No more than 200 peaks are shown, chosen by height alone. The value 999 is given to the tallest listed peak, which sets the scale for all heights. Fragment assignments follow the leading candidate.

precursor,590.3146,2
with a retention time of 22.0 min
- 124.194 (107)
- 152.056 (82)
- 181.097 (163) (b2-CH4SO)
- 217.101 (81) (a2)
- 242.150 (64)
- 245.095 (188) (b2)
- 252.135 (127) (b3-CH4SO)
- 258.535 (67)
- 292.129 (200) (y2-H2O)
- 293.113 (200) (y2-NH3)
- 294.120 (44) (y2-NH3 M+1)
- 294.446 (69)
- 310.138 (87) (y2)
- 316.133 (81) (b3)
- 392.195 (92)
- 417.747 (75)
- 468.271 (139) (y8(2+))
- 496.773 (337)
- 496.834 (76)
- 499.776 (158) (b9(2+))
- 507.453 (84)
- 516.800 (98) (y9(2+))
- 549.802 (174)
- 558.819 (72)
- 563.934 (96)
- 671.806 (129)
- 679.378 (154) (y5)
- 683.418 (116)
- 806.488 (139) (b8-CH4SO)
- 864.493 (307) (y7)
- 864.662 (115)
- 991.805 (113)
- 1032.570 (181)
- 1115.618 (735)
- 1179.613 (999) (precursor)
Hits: {"M(+15.99)PAGKQKLQY": "99%"}
Molecular formula: C52H86N14O15S | Monoisotopic mass: 1178.6118 Da | Precursor error: +2.4 ppm | Explained intensity: 53% | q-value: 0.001 | Source protein: Splicing factor 3A subunit 1 (SF3A1, Q15459) | Protein's organism: Homo sapiens | Precursor neutral mass: 1178.615 Da | Stretches of unproven order: G4-K5, Q6-L8

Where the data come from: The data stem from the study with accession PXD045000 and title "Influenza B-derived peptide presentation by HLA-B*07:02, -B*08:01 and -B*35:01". The sample under study is from Homo sapiens. Experimental condition: strain: C1R.B*35:01; material: B-lymphoblastoid cells; genotype: transfected with HLA-B*35:01; treatment: uninfected; extract: HLA class I peptides immunopurified with W6/32 antibody; fraction: pool 1. Measurement was carried out with no protease digestion. Recorded on Q Exactive.